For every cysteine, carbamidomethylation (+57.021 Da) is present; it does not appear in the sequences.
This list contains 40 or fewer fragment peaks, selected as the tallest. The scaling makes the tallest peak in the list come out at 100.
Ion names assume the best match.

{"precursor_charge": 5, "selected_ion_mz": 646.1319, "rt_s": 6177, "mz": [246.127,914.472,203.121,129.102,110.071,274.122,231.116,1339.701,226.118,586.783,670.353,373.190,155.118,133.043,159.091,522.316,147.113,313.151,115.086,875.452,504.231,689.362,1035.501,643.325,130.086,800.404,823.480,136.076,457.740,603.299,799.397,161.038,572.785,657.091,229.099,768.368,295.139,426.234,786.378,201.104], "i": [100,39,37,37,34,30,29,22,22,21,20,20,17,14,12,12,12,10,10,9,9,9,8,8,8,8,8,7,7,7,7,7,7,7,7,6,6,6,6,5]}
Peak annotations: y(1) 147.113, y(5) 689.362, y(7) 914.472, y(7)++ 457.740, y(11) 1339.701, y(11)++ 670.353, y(22)+++ 875.452, b(2) 274.122, b(3) 373.190, b(4) 504.231, b(5) 603.299, y(1)-H2O 129.102, y(1)-NH3 130.086, a(1) 133.043, a(2) 246.127, internal VM-CO 203.121, internal PQ 226.118, internal VM 231.116, internal PSQ-H2O 295.139, internal PSQ 313.151, internal LPSQ 426.234, internal PQHEYL 768.368, Imm-H 110.071, Imm-Y 136.076, Imm-W 159.091
Ranking:
* CIVMVPQWGTHQTVHLPSQLPQHEYLK (confidence 90%)
Modified residues: only the fixed ones
Calculated monoisotopic mass: 3225.6216 Da
Precursor mass error: +0.5 ppm
Matched intensity: 79%
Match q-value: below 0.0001
Protein match: Pre-mRNA-processing-splicing factor 8 (Prpf8, Q99PV0)
Precursor neutral mass: 3225.623 Da

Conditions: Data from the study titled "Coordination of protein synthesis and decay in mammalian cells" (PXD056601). This sample is of Mus musculus origin. The digest was prepared with trypsin. The mass spectrometer used was Orbitrap Exploris 480, with HCD as the fragmentation method.